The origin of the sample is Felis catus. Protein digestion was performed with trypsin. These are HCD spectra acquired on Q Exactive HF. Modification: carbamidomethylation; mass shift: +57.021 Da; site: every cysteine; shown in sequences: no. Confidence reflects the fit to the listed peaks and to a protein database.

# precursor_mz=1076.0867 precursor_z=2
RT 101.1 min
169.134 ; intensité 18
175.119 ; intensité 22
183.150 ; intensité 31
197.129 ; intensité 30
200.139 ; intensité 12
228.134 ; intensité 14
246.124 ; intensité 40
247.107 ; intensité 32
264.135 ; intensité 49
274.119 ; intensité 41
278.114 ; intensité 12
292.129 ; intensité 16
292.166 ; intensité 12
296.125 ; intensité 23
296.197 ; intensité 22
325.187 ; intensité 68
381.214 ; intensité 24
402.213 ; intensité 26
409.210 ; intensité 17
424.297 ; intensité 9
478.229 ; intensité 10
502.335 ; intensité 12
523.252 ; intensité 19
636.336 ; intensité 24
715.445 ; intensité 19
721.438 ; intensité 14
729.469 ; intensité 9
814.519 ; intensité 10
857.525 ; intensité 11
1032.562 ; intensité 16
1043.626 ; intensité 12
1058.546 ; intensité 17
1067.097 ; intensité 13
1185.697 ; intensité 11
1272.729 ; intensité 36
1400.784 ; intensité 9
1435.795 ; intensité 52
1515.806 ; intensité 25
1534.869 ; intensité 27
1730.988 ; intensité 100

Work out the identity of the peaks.
502.34 is y4, 715.45 is y6 +NV, 814.52 is y7 +V, 1043.63 is y9 +TQ, 1400.78 is y12 +EDL, 1515.81 is y13 +D, 296.13 is b3 +[Gln->pyro-Glu]-QSP, 409.21 is b4 +I, 523.25 is b5 +N, 636.34 is b6 +I, 278.11 is b3-H2O, 381.21 is a4

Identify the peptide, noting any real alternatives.
[Gln->pyro-Glu]-QSPINIDEDLTQVNVNLKK
How sure: 99%
Probably mixed in: QYKPVVYSNTIQSLAAIVR, charge 2, m/z 1075.60; its peaks: 175.12 is y1, 292.13 is b2, 729.47 is y7, 857.53 is y8, 1185.70 is y11, 1272.73 is y12, 1435.80 is y13, 1534.87 is y14, 1730.99 is y16